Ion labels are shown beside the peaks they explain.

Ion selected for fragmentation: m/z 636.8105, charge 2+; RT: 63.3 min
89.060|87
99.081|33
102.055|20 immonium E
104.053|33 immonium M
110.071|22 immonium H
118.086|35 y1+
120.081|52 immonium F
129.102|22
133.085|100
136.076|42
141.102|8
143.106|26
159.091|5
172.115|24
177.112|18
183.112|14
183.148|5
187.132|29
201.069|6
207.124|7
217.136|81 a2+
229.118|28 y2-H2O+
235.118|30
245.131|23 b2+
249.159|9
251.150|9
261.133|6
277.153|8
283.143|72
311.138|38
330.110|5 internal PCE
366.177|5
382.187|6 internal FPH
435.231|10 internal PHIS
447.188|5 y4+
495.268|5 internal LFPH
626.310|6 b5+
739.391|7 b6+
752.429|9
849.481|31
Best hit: MLFPHISPCEV
Reliability: near certain, 99%
Theoretical neutral mass: 1271.6043 Da; Mass error: +1.7 ppm; Explained intensity: 34%; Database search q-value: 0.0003; Source protein: Prostate tumor-overexpressed gene 1 protein (PTOV1, Q86YD1); Protein positions: 190-200; Neutral mass: 1271.606 Da; Order not fixed by the main ion series: M1-L2, F3-H5, P8-E10

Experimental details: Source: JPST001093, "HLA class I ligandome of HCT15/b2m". The sample was sourced from Homo sapiens. The peptides were measured without protease digestion. Instrument: Q Exactive.